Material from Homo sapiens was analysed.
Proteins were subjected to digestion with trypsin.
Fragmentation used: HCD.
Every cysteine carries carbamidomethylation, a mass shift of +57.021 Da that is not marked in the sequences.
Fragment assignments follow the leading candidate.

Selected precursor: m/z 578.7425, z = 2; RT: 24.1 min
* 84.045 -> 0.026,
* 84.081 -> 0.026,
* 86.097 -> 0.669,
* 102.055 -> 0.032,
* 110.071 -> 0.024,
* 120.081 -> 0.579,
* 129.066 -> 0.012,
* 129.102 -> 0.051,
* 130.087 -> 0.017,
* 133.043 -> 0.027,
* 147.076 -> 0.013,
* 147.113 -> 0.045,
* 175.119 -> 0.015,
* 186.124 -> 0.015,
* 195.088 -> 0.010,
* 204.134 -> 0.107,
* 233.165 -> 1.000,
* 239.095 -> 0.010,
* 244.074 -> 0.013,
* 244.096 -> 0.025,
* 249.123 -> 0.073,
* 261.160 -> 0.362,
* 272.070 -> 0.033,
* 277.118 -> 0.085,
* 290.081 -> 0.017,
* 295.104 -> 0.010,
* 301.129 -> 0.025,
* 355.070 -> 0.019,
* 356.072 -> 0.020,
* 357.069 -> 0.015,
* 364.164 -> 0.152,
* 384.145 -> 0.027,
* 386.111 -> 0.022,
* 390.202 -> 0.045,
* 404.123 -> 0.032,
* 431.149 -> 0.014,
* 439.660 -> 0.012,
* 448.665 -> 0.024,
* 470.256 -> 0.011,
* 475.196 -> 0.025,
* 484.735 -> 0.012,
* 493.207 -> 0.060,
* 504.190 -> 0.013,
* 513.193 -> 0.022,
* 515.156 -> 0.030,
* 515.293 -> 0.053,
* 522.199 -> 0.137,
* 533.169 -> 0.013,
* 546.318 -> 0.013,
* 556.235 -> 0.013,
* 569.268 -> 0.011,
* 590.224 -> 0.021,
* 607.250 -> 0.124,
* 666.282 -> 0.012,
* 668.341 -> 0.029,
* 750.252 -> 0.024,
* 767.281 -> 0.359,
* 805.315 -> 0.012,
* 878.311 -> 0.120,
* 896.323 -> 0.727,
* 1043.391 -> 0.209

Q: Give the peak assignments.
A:
a(2)	233.165
y(7)	896.323
imm L/I	86.097
imm F	120.081
b(2)	261.160
y(6)	767.281
y(8)	1043.391
y(3)	364.164
y(8)++	522.199
y(5)	607.250
y(7)-H2O	878.311
y(2)	204.134
internal FE	277.118
internal FE-CO	249.123
y(4)	493.207
y(1)-H2O	129.102
y(1)	147.113
b(3)	390.202
internal EC-H2O	272.070
imm E	102.055
internal ECN	404.123
y(6)++	384.145
imm C(cam)	133.043
imm K-NH3	84.081
imm E-H2O	84.045
y(4)-H2O	475.196
y(6)-NH3	750.252
y(7)++	448.665
internal ECN-H2O	386.111
y(8)-H2O++	513.193
y(5)-NH3	590.224
internal EC	290.081
y(1)-NH3	130.087
y(2)-H2O	186.124
internal ECNE	533.169
y(7)-H2O++	439.660

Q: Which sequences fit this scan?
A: LFECNECGK
Confidence in the match: near certain, 99%
Competing matches: none in contention

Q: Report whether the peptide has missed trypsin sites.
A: Missed sites: 0.

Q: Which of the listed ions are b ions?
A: b2 and b3.